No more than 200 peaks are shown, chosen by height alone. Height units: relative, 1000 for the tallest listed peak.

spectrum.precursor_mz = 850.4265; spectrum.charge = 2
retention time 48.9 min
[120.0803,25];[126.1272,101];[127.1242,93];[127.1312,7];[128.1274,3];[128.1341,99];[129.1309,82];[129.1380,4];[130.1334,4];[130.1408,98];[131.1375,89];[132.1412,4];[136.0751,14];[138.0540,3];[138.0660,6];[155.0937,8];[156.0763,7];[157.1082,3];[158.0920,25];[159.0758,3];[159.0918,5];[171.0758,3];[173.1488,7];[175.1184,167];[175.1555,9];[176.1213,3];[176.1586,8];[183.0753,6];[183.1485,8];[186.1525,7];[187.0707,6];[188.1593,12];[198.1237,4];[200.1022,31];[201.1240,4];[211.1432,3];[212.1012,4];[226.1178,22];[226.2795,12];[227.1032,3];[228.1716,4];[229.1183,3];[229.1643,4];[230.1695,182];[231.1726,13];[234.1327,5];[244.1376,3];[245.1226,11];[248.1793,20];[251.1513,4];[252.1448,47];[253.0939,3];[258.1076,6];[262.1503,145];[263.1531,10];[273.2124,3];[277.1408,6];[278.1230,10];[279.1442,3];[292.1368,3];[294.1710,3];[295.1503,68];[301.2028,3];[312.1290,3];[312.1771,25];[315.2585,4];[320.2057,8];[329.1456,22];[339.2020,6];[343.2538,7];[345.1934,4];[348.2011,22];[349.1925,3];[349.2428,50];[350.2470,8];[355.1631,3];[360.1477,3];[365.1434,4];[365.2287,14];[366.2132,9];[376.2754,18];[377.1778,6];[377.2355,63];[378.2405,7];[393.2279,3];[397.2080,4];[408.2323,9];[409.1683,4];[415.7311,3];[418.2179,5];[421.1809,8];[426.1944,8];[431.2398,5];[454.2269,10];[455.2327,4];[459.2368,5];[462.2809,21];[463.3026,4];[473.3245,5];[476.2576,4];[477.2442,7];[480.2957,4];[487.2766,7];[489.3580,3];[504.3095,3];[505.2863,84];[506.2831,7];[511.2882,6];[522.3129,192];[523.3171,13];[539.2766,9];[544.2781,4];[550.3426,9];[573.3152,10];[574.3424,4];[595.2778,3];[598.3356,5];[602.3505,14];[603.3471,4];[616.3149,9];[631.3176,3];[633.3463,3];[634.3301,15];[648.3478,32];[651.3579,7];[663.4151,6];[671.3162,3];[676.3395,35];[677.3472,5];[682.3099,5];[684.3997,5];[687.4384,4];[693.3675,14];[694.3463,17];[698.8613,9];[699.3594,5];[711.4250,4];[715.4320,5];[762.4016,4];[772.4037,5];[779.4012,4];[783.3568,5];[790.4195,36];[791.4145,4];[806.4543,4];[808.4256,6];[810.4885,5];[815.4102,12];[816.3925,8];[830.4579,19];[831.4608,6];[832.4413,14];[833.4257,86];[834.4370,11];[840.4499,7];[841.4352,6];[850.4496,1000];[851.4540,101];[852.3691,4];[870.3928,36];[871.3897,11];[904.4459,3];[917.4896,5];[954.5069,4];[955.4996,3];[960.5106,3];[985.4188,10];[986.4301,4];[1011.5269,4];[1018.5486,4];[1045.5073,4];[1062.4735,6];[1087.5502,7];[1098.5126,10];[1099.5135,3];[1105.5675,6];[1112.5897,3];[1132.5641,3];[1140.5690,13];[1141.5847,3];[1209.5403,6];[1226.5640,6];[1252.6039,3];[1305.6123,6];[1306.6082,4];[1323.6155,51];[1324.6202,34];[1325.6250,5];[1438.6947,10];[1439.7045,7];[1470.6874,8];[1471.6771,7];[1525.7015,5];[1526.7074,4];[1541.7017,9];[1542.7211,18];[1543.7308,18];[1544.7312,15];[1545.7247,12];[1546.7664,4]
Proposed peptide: [TMT6plex]-FPQLDSTSFAN[Deamidated]SR
Conf.: 0.99
PTMs: a TMT 6/10/11-plex tag on the N-terminus and deamidation on N11
Formula: C72[13C]4H115N18[15N]O25
Monoisotopic mass: 1698.8416 Da
Precursor error: -1.9 ppm
Share of listed intensity explained: 38%
Bonds covered: 11 of 12
Taxon: Homo sapiens
Measured neutral mass: 1698.838 Da
Annotation: 120.0803 imm F, 126.1272 tag reporter, 127.1242 tag reporter, 127.1312 tag reporter, 128.1274 tag reporter, 128.1341 tag reporter, 129.1309 tag reporter, 129.1380 tag reporter, 130.1334 tag reporter, 130.1408 tag reporter, 131.1375 tag reporter, 132.1412 tag reporter iso1, 157.1082 y1-H2O, 158.0920 y1-NH3, 175.1184 y1, 176.1213 y1 iso1, 230.1695 intact tag, 231.1726 intact tag iso1, 244.1376 y2-H2O, 245.1226 y2-NH3, 262.1503 y2, 263.1531 y2 iso1, 339.2020 internal-PQL, 349.2428 a1, 350.2470 a1 iso1, 360.1477 y3-NH3, 377.1778 y3, 377.2355 b1, 378.2405 b1 iso1, 454.2269 internal-PQLD, 455.2327 internal-PQLD iso1, 595.2778 y5, 602.3505 b3, 682.3099 y6, 687.4384 a4, 715.4320 b4, 783.3568 y7, 830.4579 b5, 831.4608 b5 iso1, 870.3928 y8, 871.3897 y8 iso1, 917.4896 b6, 985.4188 y9, 986.4301 y9 iso1, 1018.5486 b7, 1087.5502 b8-H2O, 1098.5126 y10, 1099.5135 y10 iso1, 1105.5675 b8, 1209.5403 y11-NH3, 1226.5640 y11, 1305.6123 y12-H2O, 1306.6082 y12-H2O iso1, 1323.6155 y12, 1324.6202 y12 iso1, 1325.6250 y12 iso2, 1438.6947 b11, 1439.7045 b11 iso1

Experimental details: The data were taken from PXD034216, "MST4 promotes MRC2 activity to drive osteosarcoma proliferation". Species of origin: Homo sapiens. The sample was digested using trypsin. Spectra from Orbitrap Fusion, fragmentation method HCD.